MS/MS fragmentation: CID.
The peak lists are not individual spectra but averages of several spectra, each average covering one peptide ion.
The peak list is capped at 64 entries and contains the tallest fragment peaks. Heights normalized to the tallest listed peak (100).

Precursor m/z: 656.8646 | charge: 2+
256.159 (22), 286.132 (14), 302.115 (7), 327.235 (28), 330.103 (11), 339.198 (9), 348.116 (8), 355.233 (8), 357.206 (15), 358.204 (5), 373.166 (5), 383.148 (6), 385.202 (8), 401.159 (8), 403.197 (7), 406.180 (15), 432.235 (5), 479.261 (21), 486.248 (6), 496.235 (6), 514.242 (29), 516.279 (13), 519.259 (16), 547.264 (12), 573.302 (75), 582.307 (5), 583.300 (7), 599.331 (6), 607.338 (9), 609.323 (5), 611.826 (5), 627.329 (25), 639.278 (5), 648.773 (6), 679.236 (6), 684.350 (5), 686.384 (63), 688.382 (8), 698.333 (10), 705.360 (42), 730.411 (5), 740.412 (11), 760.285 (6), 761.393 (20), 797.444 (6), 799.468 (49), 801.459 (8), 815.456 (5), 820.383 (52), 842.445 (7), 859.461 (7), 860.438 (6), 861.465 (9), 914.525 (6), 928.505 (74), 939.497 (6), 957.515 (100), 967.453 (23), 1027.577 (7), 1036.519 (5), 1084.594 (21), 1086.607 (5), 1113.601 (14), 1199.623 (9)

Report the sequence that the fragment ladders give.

Precursor at m/z 656.8646 and 2+, hence neutral mass 1311.715 Da.

y ions: C-terminus first, starting mass water plus a proton (19.018):
y 403.197: +384.179 = a stretch of undetermined residues
y 516.279: +113.082 = L/I
y 573.302: +57.023 = G
y 686.384: +113.082 = L/I
y 799.468: +113.084 = L/I
y 928.505: +129.037 = E
y 1027.577: +99.072 = V
y 1084.594: +57.017 = G
y 1199.623: +115.029 = D
Remaining mass between the last y ion and MH+: 113.10 = L/I

Beginning at a proton (1.007), read the b ions from the N-terminus:
b 286.132: +285.125 = a gap, perhaps E + R
b 385.202: +99.070 = V
b 514.242: +129.040 = E
b 627.329: +113.087 = L/I
b 740.412: +113.083 = L/I

The steps fix LDGVELLGL<gap 384.179>, where a mass stands for residues that they leave open. I and L are not distinguished.

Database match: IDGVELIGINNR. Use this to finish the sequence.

- NNR: calculated 384.187, observed 384.179
Whole peptide: calculated 1311.715 Da, measured 1311.715.

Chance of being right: 99%
Assignments: b3 (286.132), a4 (357.206), a4 M+1 (358.204), b4 (385.202), int. DGVE (401.159), y3 (403.197), a5 (486.248), b5-H2O (496.235), b5 (514.242), y4 (516.279), y5 (573.302), a6 (599.331), b6-H2O (609.323), b6 (627.329), y6 (686.384), b7 (740.412), y7 (799.468), y8 (928.505), y9 (1027.577), y10 (1084.594), y11 (1199.623)